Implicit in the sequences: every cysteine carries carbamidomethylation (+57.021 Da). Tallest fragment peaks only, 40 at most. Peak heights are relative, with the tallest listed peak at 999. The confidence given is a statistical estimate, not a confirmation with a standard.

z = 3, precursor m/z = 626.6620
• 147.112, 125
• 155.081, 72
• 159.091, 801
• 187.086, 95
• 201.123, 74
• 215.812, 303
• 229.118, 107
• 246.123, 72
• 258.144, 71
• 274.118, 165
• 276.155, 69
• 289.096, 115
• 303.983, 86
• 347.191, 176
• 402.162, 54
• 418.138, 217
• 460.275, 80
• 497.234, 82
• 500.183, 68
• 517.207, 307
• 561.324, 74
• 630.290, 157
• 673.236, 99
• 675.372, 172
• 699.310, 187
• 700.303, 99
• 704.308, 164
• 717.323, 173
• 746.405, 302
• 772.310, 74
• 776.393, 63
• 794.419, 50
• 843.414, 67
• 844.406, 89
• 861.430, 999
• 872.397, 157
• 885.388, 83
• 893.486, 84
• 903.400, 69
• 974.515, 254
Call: GLLELHMVLPAPDTDEK
Estimated confidence: very likely
Elemental formula: C83H136N20O27S | Precursor mass error: +2.0 ppm | Intensity explained: 12% | Bond coverage: 6 of 16 | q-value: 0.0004 | Species: Bos taurus
Peak annotations:
147.11,y1
187.09,y3-H2O^2
258.14,y2-H2O
276.16,y2
704.31,y6
794.42,b7
872.40,y8
893.49,b8

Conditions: Taxonomy: Bos taurus. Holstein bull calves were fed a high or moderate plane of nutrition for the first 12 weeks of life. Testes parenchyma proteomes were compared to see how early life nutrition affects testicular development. Sample conditions: material: testes parenchyma. Digest: trypsin. Tandem mass spectra were obtained on Q Exactive by means of HCD fragmentation.